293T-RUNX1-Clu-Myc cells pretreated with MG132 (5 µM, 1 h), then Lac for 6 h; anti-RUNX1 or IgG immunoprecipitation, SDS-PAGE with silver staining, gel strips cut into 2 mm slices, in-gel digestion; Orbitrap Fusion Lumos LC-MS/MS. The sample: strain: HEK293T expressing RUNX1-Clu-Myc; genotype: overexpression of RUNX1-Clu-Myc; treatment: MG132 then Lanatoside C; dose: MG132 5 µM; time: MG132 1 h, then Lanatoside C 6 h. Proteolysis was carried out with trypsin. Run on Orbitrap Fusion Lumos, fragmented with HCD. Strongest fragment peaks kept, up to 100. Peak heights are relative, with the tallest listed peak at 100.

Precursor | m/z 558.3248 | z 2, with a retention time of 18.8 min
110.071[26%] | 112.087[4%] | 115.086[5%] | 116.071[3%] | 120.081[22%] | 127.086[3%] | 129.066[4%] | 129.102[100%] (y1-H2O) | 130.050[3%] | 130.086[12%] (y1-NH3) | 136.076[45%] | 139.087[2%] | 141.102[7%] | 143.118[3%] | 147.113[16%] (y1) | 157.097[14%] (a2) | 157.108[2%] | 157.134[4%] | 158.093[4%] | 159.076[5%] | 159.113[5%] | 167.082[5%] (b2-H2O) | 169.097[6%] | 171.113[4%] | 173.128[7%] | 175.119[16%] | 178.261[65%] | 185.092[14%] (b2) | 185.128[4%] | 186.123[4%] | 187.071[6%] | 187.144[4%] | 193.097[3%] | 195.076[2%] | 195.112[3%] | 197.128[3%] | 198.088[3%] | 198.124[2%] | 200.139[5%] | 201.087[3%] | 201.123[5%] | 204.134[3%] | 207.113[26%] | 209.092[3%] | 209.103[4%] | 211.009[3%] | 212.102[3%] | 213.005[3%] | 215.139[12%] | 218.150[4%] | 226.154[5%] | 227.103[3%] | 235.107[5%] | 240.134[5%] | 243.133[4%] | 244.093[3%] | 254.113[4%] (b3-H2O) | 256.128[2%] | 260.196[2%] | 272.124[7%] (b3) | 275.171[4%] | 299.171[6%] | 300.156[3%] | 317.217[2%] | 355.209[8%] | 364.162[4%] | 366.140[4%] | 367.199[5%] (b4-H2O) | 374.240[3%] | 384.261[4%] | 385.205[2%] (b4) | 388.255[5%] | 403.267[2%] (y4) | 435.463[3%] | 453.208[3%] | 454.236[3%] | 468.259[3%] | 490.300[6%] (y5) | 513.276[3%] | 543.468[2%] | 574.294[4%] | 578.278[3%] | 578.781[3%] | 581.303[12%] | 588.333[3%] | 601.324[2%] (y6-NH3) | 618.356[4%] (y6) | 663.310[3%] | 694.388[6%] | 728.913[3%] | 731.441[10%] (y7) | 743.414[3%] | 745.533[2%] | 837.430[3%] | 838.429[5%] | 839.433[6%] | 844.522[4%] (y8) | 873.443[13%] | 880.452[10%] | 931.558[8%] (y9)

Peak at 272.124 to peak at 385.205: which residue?
Here the gap is 113.081, a match for leucine or isoleucine (L/I) with its residue mass of 113.084.

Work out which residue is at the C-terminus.
Lysine, written K.

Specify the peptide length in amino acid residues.
Length: 11 residues.

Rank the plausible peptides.
SPSLLQSGAKK
Probability correct: 0.95
Runners-up: none found

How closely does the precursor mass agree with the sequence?
The calculated value is m/z 558.3246, and the resulting error is +0.4 ppm.